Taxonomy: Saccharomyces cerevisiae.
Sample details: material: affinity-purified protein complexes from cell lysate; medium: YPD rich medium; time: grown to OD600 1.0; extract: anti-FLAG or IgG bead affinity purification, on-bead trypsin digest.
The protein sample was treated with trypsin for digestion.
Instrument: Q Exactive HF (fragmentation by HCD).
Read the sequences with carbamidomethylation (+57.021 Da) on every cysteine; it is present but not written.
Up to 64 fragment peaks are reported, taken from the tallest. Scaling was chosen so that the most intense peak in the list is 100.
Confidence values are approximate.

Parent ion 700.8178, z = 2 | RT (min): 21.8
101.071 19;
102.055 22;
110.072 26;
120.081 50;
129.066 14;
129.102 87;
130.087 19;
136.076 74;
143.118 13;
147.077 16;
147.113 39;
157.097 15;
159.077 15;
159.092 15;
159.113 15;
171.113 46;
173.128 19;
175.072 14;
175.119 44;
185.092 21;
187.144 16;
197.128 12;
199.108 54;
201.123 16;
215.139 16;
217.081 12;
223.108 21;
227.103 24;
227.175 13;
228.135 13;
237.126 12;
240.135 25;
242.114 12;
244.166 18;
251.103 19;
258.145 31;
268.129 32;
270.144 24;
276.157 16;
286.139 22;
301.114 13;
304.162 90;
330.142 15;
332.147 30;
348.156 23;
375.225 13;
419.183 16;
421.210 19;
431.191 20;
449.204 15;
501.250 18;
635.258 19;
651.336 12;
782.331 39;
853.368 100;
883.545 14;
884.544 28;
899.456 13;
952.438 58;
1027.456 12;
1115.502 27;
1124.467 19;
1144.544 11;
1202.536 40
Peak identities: 175.12: y1 +R, 304.16: y2 +E, 635.26: y5 +TDD, 782.33: y6 +F, 853.37: y7 +A, 952.44: y8 +V, 1115.50: y9 +Y, 1202.54: y10 +S, 199.11: b2 +TP, 286.14: b3 +S, 449.20: b4 +Y, 268.13: b3-H2O, 431.19: b4-H2O, 171.11: a2, 258.15: a3, 421.21: a4, 157.10: int(PS-CO), 185.09: int(PS), 217.08: int(TD), 223.11: int(SY-CO), 251.10: int(SY), 330.14: int(PSY-H2O), 348.16: int(PSY), 102.06: immonium E, 120.08: immonium F, 136.08: immonium Y
Proposed peptide: TPSYVAFTDDER
Estimated probability: 0.99
PTMs: none | Chemical formula: C61H89N15O23 | Matched intensity: 56% | Protein: Endoplasmic reticulum chaperone BiP (KAR2, P16474) | Organism: Saccharomyces cerevisiae | Specificity: one end was not made by the enzyme